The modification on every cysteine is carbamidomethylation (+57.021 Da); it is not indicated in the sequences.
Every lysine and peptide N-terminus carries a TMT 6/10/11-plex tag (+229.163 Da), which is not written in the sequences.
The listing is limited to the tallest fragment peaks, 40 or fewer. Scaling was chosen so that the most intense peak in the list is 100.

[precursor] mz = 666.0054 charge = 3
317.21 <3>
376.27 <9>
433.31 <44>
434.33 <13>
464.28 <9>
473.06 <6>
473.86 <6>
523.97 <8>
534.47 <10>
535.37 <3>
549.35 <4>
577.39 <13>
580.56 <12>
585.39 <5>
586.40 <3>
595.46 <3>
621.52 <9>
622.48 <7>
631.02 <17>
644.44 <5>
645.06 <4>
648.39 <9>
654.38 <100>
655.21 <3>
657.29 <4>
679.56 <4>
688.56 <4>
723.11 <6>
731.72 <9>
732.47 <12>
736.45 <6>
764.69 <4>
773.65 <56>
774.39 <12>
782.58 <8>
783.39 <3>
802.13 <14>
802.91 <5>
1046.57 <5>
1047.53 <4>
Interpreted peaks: y(1)+ 376.27, y(2)+ 433.31, y(2)+ isotope 434.33, b(7)++ 523.97, y(3)+ 534.47, y(3)+ isotope 535.37, b(8)++ 580.56, y(4)+ 621.52, b(9)++ 631.02, b(4)+ 644.44, b(10)-H2O++ 679.56, b(10)++ 688.56, b(11)-H2O++ 723.11, b(11)++ or b(5)+ 731.72, y(5)+ 736.45, b(12)-H2O++ 773.65, b(12)++ 782.58, b(13)-H2O++ 802.13, b(7)+ 1046.57, b(7)+ isotope 1047.53
Suggested sequence: NNGESWELTDSTGK
Match probability: 0.99
Close rivals: none
Mods: only the fixed ones | Intensity explained: 53% | Bond coverage: 8 of 13 | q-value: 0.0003 | Measured neutral mass: 1994.994 Da | Stretches of unproven order: N1-E4, S5-E7

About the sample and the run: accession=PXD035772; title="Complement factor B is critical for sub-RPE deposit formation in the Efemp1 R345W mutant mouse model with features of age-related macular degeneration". The sample analysed here came from Mus musculus. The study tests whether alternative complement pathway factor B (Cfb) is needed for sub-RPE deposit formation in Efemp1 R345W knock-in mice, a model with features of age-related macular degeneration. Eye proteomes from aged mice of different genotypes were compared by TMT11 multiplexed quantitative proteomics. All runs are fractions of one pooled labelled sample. Digestion: trypsin. The peptide ions were fragmented by CID; the mass spectrometer was Orbitrap Fusion Lumos. Fragment m/z values are accurate only to about 0.5.